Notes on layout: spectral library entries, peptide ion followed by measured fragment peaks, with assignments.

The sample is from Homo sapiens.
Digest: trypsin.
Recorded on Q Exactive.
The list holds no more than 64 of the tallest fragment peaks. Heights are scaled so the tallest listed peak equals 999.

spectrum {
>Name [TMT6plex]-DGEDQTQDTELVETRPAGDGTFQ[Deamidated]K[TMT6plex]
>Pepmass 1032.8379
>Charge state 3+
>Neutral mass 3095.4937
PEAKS
1472.709;70
1472.186;136
1471.189;76
1462.660;106
1348.562;116 = b(10)
1283.620;53 = y(21)++
1226.600;98
1220.524;58
1169.569;68
1162.078;75 = y(19)++
1150.586;316 = y(9)
1144.027;102 = b(19)++
1118.475;353 = b(8)
1053.536;58 = y(8)
1027.163;92 = precursor-NH3+++
1018.164;56
1003.450;91 = b(7)
1001.001;58
990.017;159 = y(16)++
982.503;166 = y(7)
968.007;51
939.495;61 = y(15)++
875.468;64
875.393;133 = b(6)
857.386;73 = b(6)-H2O
847.393;82 = a(6)
810.451;541 = y(5)
774.343;369 = b(5)
746.348;127 = a(5)
704.377;189 = y(11)++
652.387;108 = y(3)
646.335;73
646.285;918 = b(4)
610.763;53
601.258;61
598.291;63
574.302;125
531.259;286 = b(3)
505.317;159 = y(2)
503.264;205 = a(3)
497.281;318
475.148;117
402.217;92 = b(2)
376.274;488 = y(1)
345.196;332 = b(1)
345.139;111 = internal-DQT
341.144;130 = internal-PAGD
327.129;73 = internal-DQT-H2O
302.096;142 = internal-GED
284.087;76 = internal-GED-H2O
273.211;145
248.180;66
231.097;55 = internal-TE
230.169;999 = tag ion
227.065;62
188.158;52
186.152;116
175.156;66
175.118;152
173.149;106
141.101;71
115.086;53
112.086;53 = Imm-R-NH3
110.071;68
}
ID confidence: confident

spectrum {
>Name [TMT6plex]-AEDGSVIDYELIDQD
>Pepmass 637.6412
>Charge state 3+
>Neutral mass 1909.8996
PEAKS
1016.506;384 = b(8)
943.491;128
901.481;91 = b(7)
830.405;783
828.462;161
802.412;73
795.365;60
788.396;535 = b(6)
770.384;133 = b(6)-H2O
760.401;210 = a(6)
759.369;519
715.380;302
713.342;128
712.342;77
689.327;999 = b(5)
688.332;324
671.317;532 = b(5)-H2O
661.332;420 = a(5)
644.343;119
602.297;338 = b(4)
575.249;309
572.395;203
565.268;63
545.275;432 = b(3)
521.224;105 = internal-IDYE
475.341;59
460.223;88
430.248;146 = b(2)
408.139;276 = internal-DYE
402.253;61 = a(2)
376.275;208
360.102;117 = y(3)-NH3
329.133;159
311.159;70
301.206;106 = b(1)
300.082;169
293.112;238
279.096;248
273.211;75 = a(1)
265.117;90
255.096;119
251.102;448
248.091;75
245.076;236 = y(2)-NH3
244.092;290 = y(2)-H2O
243.133;91
230.169;328 = tag ion
230.065;104
229.118;158
227.065;112
220.096;92
215.138;85
213.159;71
199.180;86
198.075;243
185.164;83
184.060;111
175.118;120
158.091;65
156.065;84
136.075;598 = Imm-Y
134.044;202 = y(1)
133.060;122
120.080;278
}
ID confidence: confident

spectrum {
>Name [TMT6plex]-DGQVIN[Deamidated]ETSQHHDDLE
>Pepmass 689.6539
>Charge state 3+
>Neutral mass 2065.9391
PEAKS
1065.388;31
986.497;16 = b(7)
950.359;33
932.349;20
857.455;60 = b(6)
835.332;22
821.314;27
765.313;36 = y(6)
742.428;68 = b(5)
720.265;26
714.434;20 = a(5)
698.273;36
670.277;16
629.345;429 = b(4)
628.345;16
628.257;77 = y(5)
616.209;23
612.318;17 = b(4)-NH3
610.246;25 = y(5)-H2O
601.350;229 = a(4)
589.430;78
584.323;23
563.266;20
530.276;999 = b(3)
529.272;37
505.178;64 = internal-HHDD
502.282;269 = a(3)
490.362;64
489.359;29
481.204;30 = internal-HDDL
475.334;25
474.331;19
466.678;16
454.205;16 = internal-TSQH
419.245;189
402.218;147 = b(2)
390.152;17 = internal-HHD
376.275;111
374.223;18 = a(2)
372.141;22
368.120;95 = internal-HDD
353.156;23 = internal-SQH
350.109;38
346.124;17 = internal-N[Deamidated]ET
345.197;80 = b(1)
328.113;16 = internal-N[Deamidated]ET-H2O
275.125;58 = internal-HH
273.212;17
258.098;29
253.093;67 = internal-HD
248.180;15
247.130;21 = internal-HH-CO
245.076;42 = internal-N[Deamidated]E
230.170;144 = tag ion
229.118;20 = internal-IN[Deamidated]
221.103;18
217.082;42 = internal-N[Deamidated]E-CO
201.123;22 = internal-IN[Deamidated]-CO
188.159;18
176.159;19
175.119;26
164.082;30
148.060;57 = y(1)
110.071;204 = Imm-H
}
ID confidence: confident

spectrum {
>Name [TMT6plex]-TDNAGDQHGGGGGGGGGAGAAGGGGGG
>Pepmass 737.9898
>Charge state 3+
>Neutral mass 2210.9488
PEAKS
1068.499;135 = b(8)
932.419;115
931.431;512 = b(7)
903.602;98
855.375;378 = b(19)++
841.374;134
826.865;162 = b(18)++
812.867;114
803.369;816 = b(6)
791.343;999 = b(17)++
782.833;137 = b(17)-NH3++
777.347;198
768.350;107
762.834;207 = b(16)++
734.324;205 = b(15)++
731.388;111
705.813;171 = b(14)++
688.348;122 = b(5)
677.300;237 = b(13)++
648.790;229 = b(12)++
620.282;282 = b(11)++
591.773;195 = b(10)++
563.262;139 = b(9)++
560.288;207 = b(3)
553.360;100
552.392;81
534.749;106 = b(8)++
520.757;106
489.885;193
470.877;140
446.245;290 = b(2)
439.169;96
426.300;108
416.172;93
361.146;107 = y(6)
343.135;156
331.218;91 = b(1)
329.673;81
320.407;91
312.713;100
286.114;246
269.124;103
255.109;88
230.170;125 = tag ion
229.093;202 = y(4)-H2O
220.711;76
198.087;82
190.082;151 = y(3)
184.071;194
172.071;273 = y(3)-H2O
168.614;79
140.531;83
133.060;337 = y(2)
115.050;292 = y(2)-H2O
110.397;76
110.133;94
110.071;533 = Imm-H
}
ID confidence: confident

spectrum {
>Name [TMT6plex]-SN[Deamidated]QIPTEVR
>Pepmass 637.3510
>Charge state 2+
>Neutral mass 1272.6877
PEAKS
1116.566;377
1115.571;142
1099.544;60
957.501;76 = y(8)
931.552;81
916.436;167
914.528;69
873.484;139
868.455;79
842.470;384 = y(7)
825.447;106 = y(7)-NH3
824.461;90 = y(7)-H2O
802.510;71
785.484;62
716.367;85
703.440;109
686.413;273
673.370;198 = b(4)
645.377;139 = a(4)
601.327;118 = y(5)
584.302;137 = y(5)-NH3
560.287;362 = b(3)
547.281;103
472.192;70
445.252;60
433.297;154
432.228;720 = b(2)
427.218;63 = internal-PTEV
401.758;107
376.275;377
375.234;150
360.244;90
343.149;160
335.212;206
328.149;121 = internal-PTE
317.202;159 = b(1)
310.139;111 = internal-PTE-H2O
289.207;86 = a(1)
274.187;409 = y(2)
257.160;96 = y(2)-NH3
244.093;63
243.133;124
241.082;74
230.170;879 = tag ion
230.065;156
213.086;72
202.070;84
201.123;63
199.107;120
198.076;127
188.159;189
181.097;81
180.101;66
176.159;102
175.119;554 = y(1)
171.112;59
159.092;104
158.092;169 = y(1)-NH3
155.081;62
136.075;73
116.070;64
115.086;83
112.086;71 = Imm-R-NH3
110.071;999
}
ID confidence: confident